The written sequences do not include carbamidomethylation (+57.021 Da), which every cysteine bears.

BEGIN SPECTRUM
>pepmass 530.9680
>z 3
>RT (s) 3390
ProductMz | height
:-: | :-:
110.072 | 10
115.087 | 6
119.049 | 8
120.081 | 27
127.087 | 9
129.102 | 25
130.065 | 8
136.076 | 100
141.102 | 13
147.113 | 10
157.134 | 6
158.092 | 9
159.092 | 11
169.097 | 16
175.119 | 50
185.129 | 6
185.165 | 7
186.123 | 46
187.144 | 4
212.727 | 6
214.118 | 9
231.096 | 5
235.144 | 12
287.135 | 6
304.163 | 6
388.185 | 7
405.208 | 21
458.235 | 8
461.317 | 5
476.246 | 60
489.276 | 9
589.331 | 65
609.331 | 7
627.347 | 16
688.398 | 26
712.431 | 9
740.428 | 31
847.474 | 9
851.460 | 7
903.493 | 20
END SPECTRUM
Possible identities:
- KALEAGGLYVLATER, probability 99%
Modified residues: none
Molecular formula: C71H119N19O22
Theoretical neutral mass: 1589.8777 Da
Share of listed intensity explained: 65%
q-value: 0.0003
Observed mass: 1589.882 Da
Order not fixed by the main ion series: K1-G7
Matched peaks: 175.119 is y1, 304.163 is y2, 405.208 is y3, 476.246 is y4, 589.331 is y5, 688.398 is y6, 851.460 is y7, 627.347 is b7, 740.428 is b8, 903.493 is b9, 158.092 is y1-NH3, 287.135 is y2-NH3, 388.185 is y3-NH3, 458.235 is y4-H2O, 609.331 is b7-H2O, 712.431 is a8, 157.134 is int. AL-CO, 185.129 is int. AL, 231.096 is int. TE, 136.076 is imm(Y)

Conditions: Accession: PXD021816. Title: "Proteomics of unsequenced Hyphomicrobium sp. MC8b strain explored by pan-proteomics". The sample was taken from Hyphomicrobium sp. MC8b. Sample conditions: strain: MC8b; material: cells; medium: mineral minimal medium; time: exponential phase; genome: PRJEB40967. Digested with trypsin. Data were collected on Q Exactive HF.